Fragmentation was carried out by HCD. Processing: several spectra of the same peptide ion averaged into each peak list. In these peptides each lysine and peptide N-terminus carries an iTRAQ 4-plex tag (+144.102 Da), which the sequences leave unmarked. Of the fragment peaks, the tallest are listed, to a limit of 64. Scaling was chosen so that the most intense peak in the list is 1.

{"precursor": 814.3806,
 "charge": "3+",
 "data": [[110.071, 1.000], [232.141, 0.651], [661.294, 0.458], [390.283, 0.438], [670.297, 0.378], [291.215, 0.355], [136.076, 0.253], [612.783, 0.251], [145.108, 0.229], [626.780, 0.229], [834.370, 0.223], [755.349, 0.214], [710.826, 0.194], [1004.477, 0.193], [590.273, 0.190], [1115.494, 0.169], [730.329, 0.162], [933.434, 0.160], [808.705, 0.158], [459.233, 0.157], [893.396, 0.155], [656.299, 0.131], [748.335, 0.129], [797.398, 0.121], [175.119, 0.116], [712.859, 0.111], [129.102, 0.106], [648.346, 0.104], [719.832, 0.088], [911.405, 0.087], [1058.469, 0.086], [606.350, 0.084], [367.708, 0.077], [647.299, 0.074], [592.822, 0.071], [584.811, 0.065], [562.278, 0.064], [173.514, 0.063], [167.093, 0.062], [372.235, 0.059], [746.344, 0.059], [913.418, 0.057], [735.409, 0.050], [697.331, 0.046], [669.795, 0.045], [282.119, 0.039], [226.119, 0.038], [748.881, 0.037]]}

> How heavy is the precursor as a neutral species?
Using (m/z − 1.00728) × 3, the mass is 2440.120 Da.

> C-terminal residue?
Residue: arginine (R).

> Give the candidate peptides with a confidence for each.
GEQMASYFGHSVAVTDVNGDGR, probability 99%

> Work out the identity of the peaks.
175.12: y1 | 232.14: y2 | 459.23: b3 | 590.27: b4 | 748.34: b6 | 911.41: b7 | 1058.47: b8 | 1115.49: b9 | 626.78: b10++ | 670.30: b11++ | 719.83: b12++ | 755.35: b13++ | 730.33: b6-H2O | 893.40: b7-H2O | 710.83: b12-H2O++ | 746.34: b13-H2O++ | 562.28: a4 | 808.71: prec-NH3+++ | 282.12: int GHS | 110.07: immonium H | 136.08: immonium Y | 145.11: whole tag